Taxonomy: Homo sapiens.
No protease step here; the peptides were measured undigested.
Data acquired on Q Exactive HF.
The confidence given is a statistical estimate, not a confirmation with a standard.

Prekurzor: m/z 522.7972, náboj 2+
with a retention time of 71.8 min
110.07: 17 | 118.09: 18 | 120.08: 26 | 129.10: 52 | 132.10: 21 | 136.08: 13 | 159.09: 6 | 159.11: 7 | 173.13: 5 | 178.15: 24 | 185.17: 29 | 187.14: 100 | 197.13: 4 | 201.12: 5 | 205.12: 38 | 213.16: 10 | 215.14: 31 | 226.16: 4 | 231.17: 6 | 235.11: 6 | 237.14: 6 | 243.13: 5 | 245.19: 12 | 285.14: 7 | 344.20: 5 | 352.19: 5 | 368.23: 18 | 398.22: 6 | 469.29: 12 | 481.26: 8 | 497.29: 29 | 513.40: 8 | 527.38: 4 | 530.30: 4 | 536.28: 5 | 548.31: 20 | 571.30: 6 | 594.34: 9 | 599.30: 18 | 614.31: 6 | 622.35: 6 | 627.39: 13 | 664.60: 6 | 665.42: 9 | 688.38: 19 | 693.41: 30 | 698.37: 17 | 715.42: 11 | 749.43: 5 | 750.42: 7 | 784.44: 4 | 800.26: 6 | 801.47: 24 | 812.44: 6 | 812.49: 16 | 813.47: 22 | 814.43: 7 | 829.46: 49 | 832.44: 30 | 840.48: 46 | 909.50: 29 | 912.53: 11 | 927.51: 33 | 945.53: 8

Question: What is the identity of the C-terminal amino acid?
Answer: Valine (V)

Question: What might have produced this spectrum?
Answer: VIFHPVFSV
How sure: high
Other possibilities: none found

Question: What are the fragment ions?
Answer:
110.07,immonium H
118.09,y1
120.08,immonium F
185.17,a2
205.12,y2
213.16,b2
344.20,internal-PVF
352.19,y3
398.22,internal-IFH
469.29,a4
481.26,internal-FHPV
497.29,b4
530.30,y5-H2O
548.31,y5
594.34,b5
665.42,a6
693.41,b6
812.49,a7
814.43,y7-H2O
832.44,y7
840.48,b7
909.50,b8-H2O
927.51,b8
945.53,y8

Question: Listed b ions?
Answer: b2, b4, b5, b6, b7 and b8.

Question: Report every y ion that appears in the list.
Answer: y1, y2, y3, y5, y7 and y8.